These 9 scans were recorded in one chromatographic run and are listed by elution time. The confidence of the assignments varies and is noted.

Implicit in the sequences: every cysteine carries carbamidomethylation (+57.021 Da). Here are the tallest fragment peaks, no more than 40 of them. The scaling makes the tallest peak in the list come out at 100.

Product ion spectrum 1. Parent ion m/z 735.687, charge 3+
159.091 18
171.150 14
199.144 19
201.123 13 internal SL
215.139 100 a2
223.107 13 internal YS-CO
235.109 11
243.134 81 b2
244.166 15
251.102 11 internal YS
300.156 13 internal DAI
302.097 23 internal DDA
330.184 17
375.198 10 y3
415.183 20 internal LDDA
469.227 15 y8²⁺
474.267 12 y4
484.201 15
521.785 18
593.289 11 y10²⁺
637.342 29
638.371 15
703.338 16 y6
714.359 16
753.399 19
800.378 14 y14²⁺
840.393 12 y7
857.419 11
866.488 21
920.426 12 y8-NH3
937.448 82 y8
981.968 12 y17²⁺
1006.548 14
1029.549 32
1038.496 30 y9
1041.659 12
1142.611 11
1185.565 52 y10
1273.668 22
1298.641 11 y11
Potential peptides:
1. LEYSLDDAIFTPHNDVNNK - 99%
Elemental formula: C97H145N25O34; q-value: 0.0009; Residues the ladder does not order: L1-E2, Y3-L5, D6-A8, N14-D15, N17-K19

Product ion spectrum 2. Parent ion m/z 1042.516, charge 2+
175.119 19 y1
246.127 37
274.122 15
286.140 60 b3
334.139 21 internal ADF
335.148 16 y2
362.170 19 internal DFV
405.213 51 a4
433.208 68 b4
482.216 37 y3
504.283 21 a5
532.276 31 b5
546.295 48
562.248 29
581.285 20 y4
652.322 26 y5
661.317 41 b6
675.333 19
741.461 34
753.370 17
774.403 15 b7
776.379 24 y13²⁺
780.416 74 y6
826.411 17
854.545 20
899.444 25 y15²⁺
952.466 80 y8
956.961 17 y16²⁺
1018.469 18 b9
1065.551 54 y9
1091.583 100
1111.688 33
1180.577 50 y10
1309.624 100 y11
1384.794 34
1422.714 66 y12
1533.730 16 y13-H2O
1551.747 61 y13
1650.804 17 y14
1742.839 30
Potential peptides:
1. VADFVEIEDIGDKAVFCR picked at isotope +1 - 99%
Elemental formula: C92H143N23O30S; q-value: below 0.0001; Residues the ladder does not order: V1-A2, G11-D12

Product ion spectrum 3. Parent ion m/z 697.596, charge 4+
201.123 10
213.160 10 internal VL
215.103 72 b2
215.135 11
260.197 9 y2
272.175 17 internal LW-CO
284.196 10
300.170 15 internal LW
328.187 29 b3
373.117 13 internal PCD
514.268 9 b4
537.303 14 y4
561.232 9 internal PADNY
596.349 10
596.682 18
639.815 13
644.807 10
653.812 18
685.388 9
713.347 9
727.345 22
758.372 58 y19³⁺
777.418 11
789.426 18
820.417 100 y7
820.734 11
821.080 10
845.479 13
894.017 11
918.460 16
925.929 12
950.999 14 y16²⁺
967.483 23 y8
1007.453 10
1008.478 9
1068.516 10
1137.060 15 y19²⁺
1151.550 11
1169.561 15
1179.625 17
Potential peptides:
1. DVLWPCDPDRTIITHFPADNYIK picked at isotope +1 - 90%
Elemental formula: C127H188N32O37S; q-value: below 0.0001; Source protein: phosphoenolpyruvate carboxykinase (GTP) (NEMVEDRAFT_v1g103590, A7S418); Organism: Nematostella vectensis; Residues the ladder does not order: D1-V2, P5-D7, P8-H15, P17-D19, N20-Y21, I22-K23

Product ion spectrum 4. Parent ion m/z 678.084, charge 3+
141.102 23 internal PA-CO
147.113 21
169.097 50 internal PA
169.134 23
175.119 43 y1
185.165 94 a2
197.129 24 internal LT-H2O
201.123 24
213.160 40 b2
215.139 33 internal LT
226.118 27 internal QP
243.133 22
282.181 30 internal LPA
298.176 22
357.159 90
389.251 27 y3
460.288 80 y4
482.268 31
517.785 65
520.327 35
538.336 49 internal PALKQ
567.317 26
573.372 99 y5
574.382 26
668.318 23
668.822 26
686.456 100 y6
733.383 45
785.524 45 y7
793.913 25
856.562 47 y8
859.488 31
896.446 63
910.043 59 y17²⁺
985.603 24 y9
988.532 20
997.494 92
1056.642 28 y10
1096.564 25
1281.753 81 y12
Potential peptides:
1. VLPALKQPQAEAVLLALTR picked at isotope +1 - 99%
Elemental formula: C93H163N25O25; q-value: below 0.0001; Source protein: G-protein coupled receptors family 1 profile domain-containing protein (NEMVEDRAFT_v1g244471, A7SDA7); Organism: Nematostella vectensis; Residues the ladder does not order: V1-L2, P3-Q7, P8-Q9, L17-T18

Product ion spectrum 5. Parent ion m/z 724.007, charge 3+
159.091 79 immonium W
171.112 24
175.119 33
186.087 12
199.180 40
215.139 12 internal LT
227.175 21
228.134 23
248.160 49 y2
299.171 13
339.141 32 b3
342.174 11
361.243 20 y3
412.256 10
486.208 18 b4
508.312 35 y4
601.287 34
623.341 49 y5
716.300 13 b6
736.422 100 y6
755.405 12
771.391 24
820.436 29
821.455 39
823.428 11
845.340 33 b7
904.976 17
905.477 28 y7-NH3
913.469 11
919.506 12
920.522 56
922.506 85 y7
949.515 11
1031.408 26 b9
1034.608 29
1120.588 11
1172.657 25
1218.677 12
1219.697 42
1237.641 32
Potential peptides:
1. NSHFTEEADNTWLDFLTK picked at isotope +2 - 98%
Elemental formula: C97H138N24O33; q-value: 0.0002; Source protein: Cyclin-D1-binding protein 1 homolog (NEMVEDRAFT_v1g161869, A7RRG2); Organism: Nematostella vectensis; Residues the ladder does not order: N1-H3, T5-E6, A8-D9, N10-T11, T17-K18

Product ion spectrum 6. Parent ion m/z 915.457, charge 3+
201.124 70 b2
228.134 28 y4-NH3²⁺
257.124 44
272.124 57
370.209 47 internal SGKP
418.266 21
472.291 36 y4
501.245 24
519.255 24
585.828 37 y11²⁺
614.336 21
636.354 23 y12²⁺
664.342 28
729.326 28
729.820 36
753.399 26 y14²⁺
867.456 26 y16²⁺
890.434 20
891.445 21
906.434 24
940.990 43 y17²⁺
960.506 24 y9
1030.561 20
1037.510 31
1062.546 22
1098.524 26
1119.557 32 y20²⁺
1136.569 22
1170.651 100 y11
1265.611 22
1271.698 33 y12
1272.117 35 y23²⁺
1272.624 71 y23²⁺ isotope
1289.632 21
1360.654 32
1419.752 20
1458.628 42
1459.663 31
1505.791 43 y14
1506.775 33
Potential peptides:
1. TVSSMDELFEVSFTPLSESGKPLSR picked at isotope +1 - 90%
Elemental formula: C120H191N29O42S; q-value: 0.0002; Source protein: DNA topoisomerase (NEMVEDRAFT_v1g182679, A7RW77); Organism: Nematostella vectensis; Residues the ladder does not order: T1-V2, S3-M5, D6-L8, E10-V11, S12-F13, P15-L16, S17-K21, P22-R25

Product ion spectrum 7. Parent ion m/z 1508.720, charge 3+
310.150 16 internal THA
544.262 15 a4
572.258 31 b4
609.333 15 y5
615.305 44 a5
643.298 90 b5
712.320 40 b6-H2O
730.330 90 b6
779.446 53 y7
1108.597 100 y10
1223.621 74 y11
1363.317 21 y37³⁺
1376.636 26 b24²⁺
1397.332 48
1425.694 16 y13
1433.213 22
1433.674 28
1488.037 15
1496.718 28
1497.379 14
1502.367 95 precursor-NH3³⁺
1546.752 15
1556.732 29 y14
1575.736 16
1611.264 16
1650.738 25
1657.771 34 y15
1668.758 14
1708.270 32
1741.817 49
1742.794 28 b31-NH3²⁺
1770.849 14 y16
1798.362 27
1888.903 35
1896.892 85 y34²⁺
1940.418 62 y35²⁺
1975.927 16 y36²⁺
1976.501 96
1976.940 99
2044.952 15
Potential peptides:
1. WFTHASPTLFNAGTNRPQMSSCFLLTMSDDSIEGIYGTLR picked at isotope +2 - 65%
2. WFTHASPTLFNAGTN(deam)RPQMSSCFLLTMSDDSIEGIYGTLR picked at isotope +1 - 15%
3. WFTHASPTLFNAGTNRPQ(deam)MSSCFLLTMSDDSIEGIYGTLR picked at isotope +1 - 5%
A deamidated peptide is hard to tell from a heavier isotope of the unmodified one.
Source protein: Ribonucleoside-diphosphate reductase (NEMVEDRAFT_v1g158066, A7RFW8); Organism: Nematostella vectensis

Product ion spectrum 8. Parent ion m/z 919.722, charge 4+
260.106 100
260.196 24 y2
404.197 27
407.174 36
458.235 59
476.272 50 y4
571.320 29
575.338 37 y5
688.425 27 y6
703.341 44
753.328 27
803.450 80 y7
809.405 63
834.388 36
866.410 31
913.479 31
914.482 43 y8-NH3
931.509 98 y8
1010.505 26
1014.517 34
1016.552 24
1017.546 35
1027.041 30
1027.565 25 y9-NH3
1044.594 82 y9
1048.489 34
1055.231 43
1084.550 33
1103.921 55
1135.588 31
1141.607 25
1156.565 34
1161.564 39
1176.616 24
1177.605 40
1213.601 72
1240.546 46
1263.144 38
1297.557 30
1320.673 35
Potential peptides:
1. (carb)-MQFLGYHLNIAEVGARM(ox)EGLQDVIQDIVSEIK - 25%
2. (carb)-M(ox)QFLGYHLNIAEVGARMEGLQDVIQDIVSEIK - 10%
3. anything else - 65%
Localization is not certain.

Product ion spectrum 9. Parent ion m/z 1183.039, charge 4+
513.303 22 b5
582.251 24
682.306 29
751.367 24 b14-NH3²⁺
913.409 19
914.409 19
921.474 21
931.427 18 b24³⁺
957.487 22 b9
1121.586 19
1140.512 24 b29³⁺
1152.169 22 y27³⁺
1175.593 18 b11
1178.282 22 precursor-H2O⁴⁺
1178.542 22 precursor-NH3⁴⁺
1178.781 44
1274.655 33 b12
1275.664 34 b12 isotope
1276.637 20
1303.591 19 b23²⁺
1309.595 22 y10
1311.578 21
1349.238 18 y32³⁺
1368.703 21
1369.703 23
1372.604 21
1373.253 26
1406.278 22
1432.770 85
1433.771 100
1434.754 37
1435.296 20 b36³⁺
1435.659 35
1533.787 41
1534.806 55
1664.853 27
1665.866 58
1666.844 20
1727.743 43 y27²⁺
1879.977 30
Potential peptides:
1. KGVLDVANCFAVPFDEDDRDQN(deam)VWFLDHDYLENMYAMFK picked at isotope +1 - 40%
2. KGVLDVANCFAVPFDEDDRDQ(deam)NVWFLDHDYLENMYAMFK picked at isotope +1 - 15%
3. anything else - 45%

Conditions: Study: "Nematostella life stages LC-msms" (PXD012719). Organism: Nematostella vectensis. Digest: trypsin. Data were collected with HCD fragmentation on Q Exactive.